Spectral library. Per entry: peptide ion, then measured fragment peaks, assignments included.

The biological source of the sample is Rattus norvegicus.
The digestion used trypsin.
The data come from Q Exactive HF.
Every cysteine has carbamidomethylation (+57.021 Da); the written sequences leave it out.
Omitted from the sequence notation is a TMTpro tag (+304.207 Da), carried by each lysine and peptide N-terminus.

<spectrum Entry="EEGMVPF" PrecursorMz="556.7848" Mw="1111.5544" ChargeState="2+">
<masses>110.0712 120.0807 136.0757 166.0862 175.1189 217.1335 230.1701 233.1801 263.1390 305.2144 348.2566 362.2071 406.2624 418.2984 434.2569 440.2828 451.3197 531.3831 535.3043 563.2996 592.3257 599.3513 620.3209 675.3631 687.4156 723.3668 750.3693 751.3615 796.4988 822.4349 850.4296 924.5593 1167.6304 1266.6987</masses>
<heights>2 7 1 2 1 2 3 2 100 3 1 1 2 2 10 2 4 3 2 8 1 1 52 4 1 47 1 88 1 13 17 2 2 2</heights>
<ion>"" "immonium F" "" "y1" "" "" "" "" "y2" "intact tag" "" "y3" "a1" "" "b1" "" "" "" "a2" "b2" "a3" "" "b3" "" "" "a4" "" "b4" "" "a5" "b5" "" "" ""</ion>
</spectrum>
Certainty: 0.99

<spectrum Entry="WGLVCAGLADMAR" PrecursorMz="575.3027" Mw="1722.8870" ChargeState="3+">
<masses>113.0708 116.0163 117.1021 141.0658 143.1178 158.0923 169.0970 171.1127 175.1188 187.0533 204.0799 206.0757 229.1293 232.0749 242.1498 246.1559 260.1049 289.0963 291.0911 298.1188 300.1548 301.1285 305.2143 318.1116 357.1772 360.1697 377.1964 379.1904 415.2479 419.2573 463.2988 475.1936 491.2935 492.2219 548.3149 563.2588 633.4043 661.3992 676.3442 677.3452 717.3408 732.4727 733.3659 734.3666 760.4672 804.4028 805.4035 829.4882 830.4915 893.5038 920.4976 921.4987 948.4132 949.4084 964.4333 965.4361 966.4341 1049.5575 1065.5020</masses>
<heights>2 3 3 2 4 2 3 2 11 1 6 1 3 4 1 2 2 8 1 1 1 1 3 2 2 2 20 3 1 1 3 1 10 11 58 29 22 100 4 8 2 6 18 41 44 11 30 4 9 1 1 3 1 2 4 10 23 7 3</heights>
<ion>"" "" "" "" "int GL-CO" "y1-NH3" "" "int GL" "y1" "" "int CA-CO" "" "y2-NH3" "int CA" "int AGL" "y2" "int VC" "int CAG" "" "" "int LAD" "" "intact tag" "int ADM" "int GLAD" "y3-NH3" "y3" "" "" "" "a1" "y4-NH3" "b1" "y4" "b2" "y5" "a3" "b3" "y6" "" "" "a4" "y7" "" "b4" "y8" "" "" "" "" "b5" "" "" "" "y9" "" "" "" ""</ion>
</spectrum>
Certainty: 0.99